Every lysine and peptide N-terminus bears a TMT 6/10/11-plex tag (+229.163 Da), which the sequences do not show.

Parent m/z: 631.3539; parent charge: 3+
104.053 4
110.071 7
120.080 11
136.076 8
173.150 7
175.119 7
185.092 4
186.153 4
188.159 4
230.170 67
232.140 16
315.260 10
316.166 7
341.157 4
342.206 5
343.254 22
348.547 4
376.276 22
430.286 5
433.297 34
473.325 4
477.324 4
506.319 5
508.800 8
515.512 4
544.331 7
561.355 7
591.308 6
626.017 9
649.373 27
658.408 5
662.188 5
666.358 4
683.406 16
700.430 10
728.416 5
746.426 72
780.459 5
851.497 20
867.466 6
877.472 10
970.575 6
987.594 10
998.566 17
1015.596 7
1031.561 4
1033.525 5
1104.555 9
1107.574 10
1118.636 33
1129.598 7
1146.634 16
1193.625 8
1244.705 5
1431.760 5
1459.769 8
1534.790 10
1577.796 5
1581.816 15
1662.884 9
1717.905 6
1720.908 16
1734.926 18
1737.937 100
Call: LSNRPAFMPSEGK - tentative, 50% / ISNRPAFMPSEGK - tentative, 50%
Observed mass: 1891.040 Da
Labelled peaks for the first candidate:
y1 376.276
y2 433.297
y4 649.373
y5 746.426
y6 877.472
b1 343.254
b2 430.286
b3 544.331
b4 700.430
b7 1015.596
b8 1146.634
b11 1459.769
y5-18 728.416
y10-17^2 666.358
b4-17 683.406
b4-17^2 342.206
b5-17 780.459
b6-17 851.497
b7-17 998.566
b8-17 1129.598
a1 315.260
a7 987.594
a8 1118.636
a11 1431.760
int. PS 185.092
int. PAF 316.166
immonium M 104.053
immonium F 120.080
tag ion 230.170

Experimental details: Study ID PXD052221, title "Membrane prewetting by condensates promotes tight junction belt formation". This one is from Canis lupus familiaris. Experimental condition: strain: MDCK-II. The protease here was trypsin. Spectra were acquired on Orbitrap Fusion Lumos.